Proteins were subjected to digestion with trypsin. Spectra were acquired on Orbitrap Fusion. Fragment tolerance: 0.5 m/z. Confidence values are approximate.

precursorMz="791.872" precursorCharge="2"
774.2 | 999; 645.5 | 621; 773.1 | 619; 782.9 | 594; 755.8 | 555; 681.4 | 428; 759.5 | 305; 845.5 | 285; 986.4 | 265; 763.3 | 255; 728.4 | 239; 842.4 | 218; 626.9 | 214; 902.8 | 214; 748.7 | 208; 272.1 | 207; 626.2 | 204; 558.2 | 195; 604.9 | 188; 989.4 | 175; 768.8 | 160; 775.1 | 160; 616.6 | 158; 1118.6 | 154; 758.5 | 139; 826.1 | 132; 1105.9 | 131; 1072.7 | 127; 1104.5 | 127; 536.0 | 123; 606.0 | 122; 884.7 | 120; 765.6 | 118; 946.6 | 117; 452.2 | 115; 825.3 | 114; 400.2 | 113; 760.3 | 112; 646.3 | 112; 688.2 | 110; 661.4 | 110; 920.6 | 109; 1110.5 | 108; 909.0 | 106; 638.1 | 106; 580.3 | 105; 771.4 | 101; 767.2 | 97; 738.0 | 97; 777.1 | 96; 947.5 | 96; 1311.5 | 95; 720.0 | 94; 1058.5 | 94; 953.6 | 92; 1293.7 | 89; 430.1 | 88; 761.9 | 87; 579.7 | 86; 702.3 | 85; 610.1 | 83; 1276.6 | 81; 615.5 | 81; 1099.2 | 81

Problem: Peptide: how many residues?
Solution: Its length is 15 residues.

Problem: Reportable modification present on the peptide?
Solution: Nope.

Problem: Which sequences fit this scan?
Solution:
* FSDEGTTSISGTQPR, probability 0.99

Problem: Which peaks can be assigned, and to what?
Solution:
* 272.1 = y2+
* 400.2 = y3+
* 558.2 = y5+
* 645.5 = y6+
* 646.3 = y6+ iso1
* 758.5 = y7+
* 782.9 = parent-H2O++
* 825.3 = b8+
* 845.5 = y8+
* 920.6 = b9-H2O+
* 946.6 = y9+
* 1104.5 = y11+
* 1293.7 = b13-H2O+
* 1311.5 = b13+

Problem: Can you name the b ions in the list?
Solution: b8 and b13.

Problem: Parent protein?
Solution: Uncharacterized protein (KP509_23G082800, A0A8T2S3S1), residues 158 to 172.